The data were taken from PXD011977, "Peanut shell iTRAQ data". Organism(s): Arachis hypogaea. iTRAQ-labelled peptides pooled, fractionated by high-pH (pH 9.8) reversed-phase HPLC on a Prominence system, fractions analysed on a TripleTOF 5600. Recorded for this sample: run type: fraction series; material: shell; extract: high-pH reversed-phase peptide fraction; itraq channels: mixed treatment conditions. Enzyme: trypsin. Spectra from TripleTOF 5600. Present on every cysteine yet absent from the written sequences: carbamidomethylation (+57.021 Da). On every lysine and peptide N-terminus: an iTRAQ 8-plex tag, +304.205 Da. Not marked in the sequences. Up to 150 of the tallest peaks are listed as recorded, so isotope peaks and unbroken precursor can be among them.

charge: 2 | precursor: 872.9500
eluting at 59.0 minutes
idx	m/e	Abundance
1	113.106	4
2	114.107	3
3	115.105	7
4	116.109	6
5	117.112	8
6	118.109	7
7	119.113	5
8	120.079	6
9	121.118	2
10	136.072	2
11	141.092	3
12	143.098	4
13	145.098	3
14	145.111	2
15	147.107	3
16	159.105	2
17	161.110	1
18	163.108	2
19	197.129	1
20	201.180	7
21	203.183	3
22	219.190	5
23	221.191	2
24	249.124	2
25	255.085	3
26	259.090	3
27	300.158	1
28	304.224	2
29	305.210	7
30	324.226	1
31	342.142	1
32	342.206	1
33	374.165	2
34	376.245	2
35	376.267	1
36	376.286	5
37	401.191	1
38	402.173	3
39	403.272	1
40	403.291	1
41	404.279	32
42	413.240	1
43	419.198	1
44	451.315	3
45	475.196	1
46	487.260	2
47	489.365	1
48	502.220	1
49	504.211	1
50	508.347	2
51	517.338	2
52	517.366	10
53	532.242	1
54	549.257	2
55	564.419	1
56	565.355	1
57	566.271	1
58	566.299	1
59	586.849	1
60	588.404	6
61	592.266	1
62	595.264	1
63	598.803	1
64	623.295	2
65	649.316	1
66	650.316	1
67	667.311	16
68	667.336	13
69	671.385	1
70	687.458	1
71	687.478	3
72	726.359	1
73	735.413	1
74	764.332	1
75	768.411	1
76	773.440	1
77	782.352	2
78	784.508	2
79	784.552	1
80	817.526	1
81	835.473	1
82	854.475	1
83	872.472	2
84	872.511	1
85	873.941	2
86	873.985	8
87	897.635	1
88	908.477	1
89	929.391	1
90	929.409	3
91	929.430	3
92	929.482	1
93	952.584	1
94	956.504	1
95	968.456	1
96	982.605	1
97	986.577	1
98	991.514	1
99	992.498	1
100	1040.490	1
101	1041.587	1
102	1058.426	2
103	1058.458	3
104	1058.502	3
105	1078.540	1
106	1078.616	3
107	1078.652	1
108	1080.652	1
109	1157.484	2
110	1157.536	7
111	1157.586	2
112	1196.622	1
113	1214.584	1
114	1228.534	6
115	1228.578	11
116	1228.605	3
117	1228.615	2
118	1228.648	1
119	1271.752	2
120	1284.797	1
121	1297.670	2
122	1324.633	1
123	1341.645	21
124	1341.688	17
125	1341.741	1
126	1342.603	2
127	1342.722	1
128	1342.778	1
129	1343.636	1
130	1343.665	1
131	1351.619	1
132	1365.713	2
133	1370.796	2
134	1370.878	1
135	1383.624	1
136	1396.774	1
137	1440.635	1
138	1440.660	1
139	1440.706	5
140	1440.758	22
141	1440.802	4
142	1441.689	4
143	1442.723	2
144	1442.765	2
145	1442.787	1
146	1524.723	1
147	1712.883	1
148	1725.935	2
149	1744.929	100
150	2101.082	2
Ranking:
  VIAVEFDTFFD(-18.01)R: favoured
Peak identities: 113.106: reporter; 114.107: reporter; 115.105: reporter; 116.109: reporter; 117.112: reporter; 118.109: reporter; 119.113: reporter; 121.118: reporter; 300.158: int. AVE; 376.286: a1; 401.191: y3-H2O; 402.173: y3-NH3; 404.279: b1; 413.240: int. IAVE; 419.198: y3; 489.365: a2; 517.366: b2; 549.257: y4-NH3; 566.271: y4; 588.404: b3; 649.316: y5-H2O; 667.311: y5; 687.478: b4; 764.332: y6-H2O; 782.352: y6; 929.409: y7; 1058.458: y8; 1078.616: b7; 1157.536: y9; 1228.578: y10; 1324.633: y11-NH3; 1341.645: y11; 1744.929: precursor